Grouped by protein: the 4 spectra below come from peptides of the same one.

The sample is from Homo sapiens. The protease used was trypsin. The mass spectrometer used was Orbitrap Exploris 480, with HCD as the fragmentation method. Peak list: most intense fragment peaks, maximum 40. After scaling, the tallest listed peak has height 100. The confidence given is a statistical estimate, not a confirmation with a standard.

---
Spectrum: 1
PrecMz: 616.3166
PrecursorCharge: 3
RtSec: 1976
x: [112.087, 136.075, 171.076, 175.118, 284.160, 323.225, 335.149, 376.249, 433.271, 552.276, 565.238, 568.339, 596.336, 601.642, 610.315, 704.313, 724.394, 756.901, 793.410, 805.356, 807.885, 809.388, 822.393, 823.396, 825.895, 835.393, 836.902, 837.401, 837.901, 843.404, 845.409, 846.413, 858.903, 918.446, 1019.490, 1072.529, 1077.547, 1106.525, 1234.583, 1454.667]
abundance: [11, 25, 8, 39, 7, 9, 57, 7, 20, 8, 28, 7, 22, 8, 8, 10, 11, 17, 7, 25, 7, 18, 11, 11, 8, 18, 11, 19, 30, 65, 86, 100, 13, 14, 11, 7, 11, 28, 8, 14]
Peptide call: [TMTpro]-AGYQSTLTRTEC[Carbamidomethyl]R 0.99
Ion assignments: 112.087 = Imm-R-NH3, 136.075 = Imm-Y, 175.118 = y1, 335.149 = y2, 376.249 = b1, 433.271 = b2, 565.238 = y4, 568.339 = a3, 596.336 = b3, 610.315 = precursor-H2O^3+, 704.313 = y5-NH3, 724.394 = b4, 756.901 = b11^2+, 793.410 = b5-H2O, 805.356 = y6-NH3, 822.393 = y6, 823.396 = y6 isotope, 918.446 = y7-NH3, 1019.490 = y8-NH3, 1106.525 = y9-NH3, 1234.583 = y10-NH3, 1454.667 = y12-NH3

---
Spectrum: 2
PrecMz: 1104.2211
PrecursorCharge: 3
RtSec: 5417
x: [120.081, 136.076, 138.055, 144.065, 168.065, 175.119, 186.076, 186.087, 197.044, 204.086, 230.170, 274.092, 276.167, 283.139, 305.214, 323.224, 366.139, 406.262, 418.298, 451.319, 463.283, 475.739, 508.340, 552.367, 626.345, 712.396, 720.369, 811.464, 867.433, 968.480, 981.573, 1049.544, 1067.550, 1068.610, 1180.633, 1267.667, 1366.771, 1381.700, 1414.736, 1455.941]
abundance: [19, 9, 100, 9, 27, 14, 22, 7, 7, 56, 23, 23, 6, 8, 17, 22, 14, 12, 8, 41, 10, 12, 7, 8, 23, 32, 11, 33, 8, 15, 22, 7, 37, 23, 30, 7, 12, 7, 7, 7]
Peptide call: [TMTpro]-TGPC[Carbamidomethyl]FTVISNQM[Oxidation]C[Carbamidomethyl]QGQLSGIVC[Carbamidomethyl]TK[TMTpro] 0.99
Ion assignments: 120.081 = Imm-F, 186.087 = int QG, 305.214 = cleaved tag, 406.262 = b1, 451.319 = y1, 463.283 = b2, 552.367 = y2, 712.396 = y3, 720.369 = b4, 811.464 = y4, 867.433 = b5, 968.480 = b6, 981.573 = y6, 1049.544 = b7-H2O, 1067.550 = b7, 1068.610 = y7, 1180.633 = b8, 1267.667 = b9, 1366.771 = y10, 1381.700 = b10

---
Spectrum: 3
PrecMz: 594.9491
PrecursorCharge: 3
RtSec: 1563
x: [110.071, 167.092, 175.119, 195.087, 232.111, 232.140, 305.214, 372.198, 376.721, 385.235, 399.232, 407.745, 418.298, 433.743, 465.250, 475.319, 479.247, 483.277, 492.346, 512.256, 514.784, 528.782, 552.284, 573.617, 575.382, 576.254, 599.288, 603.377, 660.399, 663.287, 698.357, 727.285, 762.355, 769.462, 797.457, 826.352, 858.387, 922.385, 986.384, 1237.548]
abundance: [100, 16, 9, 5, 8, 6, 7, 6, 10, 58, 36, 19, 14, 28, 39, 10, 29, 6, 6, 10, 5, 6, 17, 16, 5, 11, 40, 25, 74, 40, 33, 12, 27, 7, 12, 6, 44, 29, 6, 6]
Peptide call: [TMTpro]-IGQGHC[Carbamidomethyl]VSGM[Oxidation]GM[Oxidation]GR 0.99
Ion assignments: 110.071 = Imm-H, 167.092 = int GH-CO, 175.119 = y1, 195.087 = int GH, 232.140 = y2, 305.214 = cleaved tag, 372.198 = y4-CH4SO, 399.232 = b5^2+, 418.298 = b1, 475.319 = b2, 479.247 = b6^2+, 528.782 = b7^2+, 573.617 = precursor-CH4SO^3+, 575.382 = a3, 576.254 = y6-CH4SO, 603.377 = b3, 660.399 = b4, 663.287 = y7-CH4SO, 727.285 = y7, 762.355 = y8-CH4SO, 769.462 = a5, 797.457 = b5, 826.352 = y8, 922.385 = y9-CH4SO, 986.384 = y9

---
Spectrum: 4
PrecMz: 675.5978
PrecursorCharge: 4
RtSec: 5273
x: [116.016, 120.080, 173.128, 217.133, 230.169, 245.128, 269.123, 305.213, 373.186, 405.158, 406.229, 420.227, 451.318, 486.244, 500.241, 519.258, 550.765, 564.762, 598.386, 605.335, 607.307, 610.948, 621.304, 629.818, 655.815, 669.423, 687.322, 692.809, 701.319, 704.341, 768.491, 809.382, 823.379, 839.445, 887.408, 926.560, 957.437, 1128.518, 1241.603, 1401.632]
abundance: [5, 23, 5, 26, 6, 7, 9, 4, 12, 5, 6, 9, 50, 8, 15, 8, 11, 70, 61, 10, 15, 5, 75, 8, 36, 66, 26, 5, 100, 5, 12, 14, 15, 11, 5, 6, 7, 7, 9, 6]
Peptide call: [TMTpro]-GWGPHC[Carbamidomethyl]EIC[Carbamidomethyl]PFQGTVAFK[TMTpro] 0.99
Ion assignments: 120.080 = Imm-F, 217.133 = int PF-CO, 245.128 = int PF, 305.213 = cleaved tag, 373.186 = int PFQ, 405.158 = int C[Carbamidomethyl]PF, 420.227 = b5^2+, 451.318 = y1, 500.241 = b6^2+, 564.762 = b7^2+, 598.386 = y2, 605.335 = b3, 621.304 = b8^2+, 669.423 = y3, 701.319 = b9^2+, 768.491 = y4, 823.379 = b11^2+, 839.445 = b5, 887.408 = b12^2+, 926.560 = y6, 957.437 = b14-H2O^2+, 1128.518 = b7, 1241.603 = b8, 1401.632 = b9

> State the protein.
Fibrillin-1 (FBN1, P35555).